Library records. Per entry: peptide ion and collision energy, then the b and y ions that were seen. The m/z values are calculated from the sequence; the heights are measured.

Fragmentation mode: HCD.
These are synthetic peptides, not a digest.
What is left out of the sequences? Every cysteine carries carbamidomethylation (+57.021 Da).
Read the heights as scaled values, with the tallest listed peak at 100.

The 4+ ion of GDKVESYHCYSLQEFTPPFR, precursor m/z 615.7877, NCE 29
175.119, 3 = y1
258.650, 34 = y4^2+
309.174, 5 = y5^2+
400.219, 5 = b4
419.240, 17 = y3
516.293, 100 = y4
529.262, 5 = b5
538.727, 4 = b9^2+
617.341, 39 = y5
620.259, 4 = b10^2+
648.953, 8 = b16^3+
663.775, 17 = b11^2+
720.317, 19 = b12^2+
764.409, 17 = y6
779.357, 3 = b7
784.346, 24 = b13^2+
848.867, 32 = b14^2+
893.452, 13 = y7
916.416, 3 = b8
922.401, 5 = b15^2+
922.925, 4 = y14^2+
1021.452, 2 = b17^2+
1239.510, 3 = b10
1439.626, 3 = b12

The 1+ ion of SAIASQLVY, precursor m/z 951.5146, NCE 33
159.076, 17 = b2
182.081, 4 = y1
272.160, 100 = b3
281.150, 5 = y2
343.198, 75 = b4
430.230, 27 = b5
558.288, 69 = b6
671.372, 74 = b7
770.441, 11 = b8

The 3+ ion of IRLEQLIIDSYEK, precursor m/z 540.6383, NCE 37
147.113, 10 = y1
256.663, 3 = b4^2+
270.192, 6 = b2
276.155, 17 = y2
320.692, 10 = b5^2+
377.235, 3 = b6^2+
383.277, 2 = b3
439.219, 12 = y3
512.319, 35 = b4
526.251, 34 = y4
640.378, 100 = b5
641.278, 41 = y5
753.462, 82 = b6
754.362, 60 = y6
866.546, 15 = b7
980.530, 3 = y8

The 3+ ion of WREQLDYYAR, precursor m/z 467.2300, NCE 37
175.119, 48 = y1
236.619, 6 = b3^2+
246.156, 32 = y2
286.645, 7 = y4^2+
300.648, 2 = b4^2+
343.188, 12 = b2
409.219, 62 = y3
472.230, 22 = b3
572.283, 100 = y4
600.289, 51 = b4
607.302, 7 = y9^2+
687.310, 47 = y5
713.373, 5 = b5
800.394, 5 = y6
828.400, 24 = b6

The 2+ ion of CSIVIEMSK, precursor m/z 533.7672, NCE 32
147.113, 45 = y1
234.145, 31 = y2
248.070, 52 = b2
361.154, 28 = b3
365.185, 35 = y3
460.222, 11 = b4
494.228, 39 = y4
607.312, 68 = y5
706.380, 100 = y6
819.464, 59 = y7
906.496, 27 = y8